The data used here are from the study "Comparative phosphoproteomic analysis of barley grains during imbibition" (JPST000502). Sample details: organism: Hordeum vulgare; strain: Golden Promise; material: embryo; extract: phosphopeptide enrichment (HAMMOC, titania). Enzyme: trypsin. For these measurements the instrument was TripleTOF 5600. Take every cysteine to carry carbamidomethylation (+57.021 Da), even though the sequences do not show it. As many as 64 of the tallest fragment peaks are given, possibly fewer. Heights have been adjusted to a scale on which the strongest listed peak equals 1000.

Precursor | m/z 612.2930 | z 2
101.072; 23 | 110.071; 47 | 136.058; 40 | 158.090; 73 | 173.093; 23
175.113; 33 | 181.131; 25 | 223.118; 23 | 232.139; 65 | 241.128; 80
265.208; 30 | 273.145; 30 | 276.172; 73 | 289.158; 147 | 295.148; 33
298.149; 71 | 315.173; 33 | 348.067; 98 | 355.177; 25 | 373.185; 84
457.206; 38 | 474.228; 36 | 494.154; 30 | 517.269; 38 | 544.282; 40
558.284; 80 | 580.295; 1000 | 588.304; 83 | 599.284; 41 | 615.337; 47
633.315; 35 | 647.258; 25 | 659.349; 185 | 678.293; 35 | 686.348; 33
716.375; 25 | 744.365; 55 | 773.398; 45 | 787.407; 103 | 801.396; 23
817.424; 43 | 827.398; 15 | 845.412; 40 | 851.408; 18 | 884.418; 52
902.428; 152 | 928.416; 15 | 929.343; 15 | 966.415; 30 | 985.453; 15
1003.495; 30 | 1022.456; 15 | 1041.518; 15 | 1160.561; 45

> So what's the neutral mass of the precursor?
1222.571 Da, which is the difference m/z − 1.00728 multiplied by 2.

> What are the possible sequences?
TRDTAAQTM[Oxidation]GR - almost certain, 99%

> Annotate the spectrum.
Q immonium = 101.072; y1-NH3 = 158.090; y2 = 232.139; b2-NH3 = 241.128; b3-H2O = 355.177; b3 = 373.185; b4-NH3 = 457.206; b4 = 474.228; y5-CH4SO = 544.282; prec-CH4SO²⁺ = 580.295; b6-NH3 = 599.284; b7 = 744.365; y8-CH4SO = 787.407; b8-H2O = 827.398; b8 = 845.412; y8 = 851.408; y9-CH4SO = 902.428; y9 = 966.415

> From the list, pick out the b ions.
b3, b4, b7 and b8.

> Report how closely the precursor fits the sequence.
The m/z calculates to 612.2935, so the error is -0.8 ppm.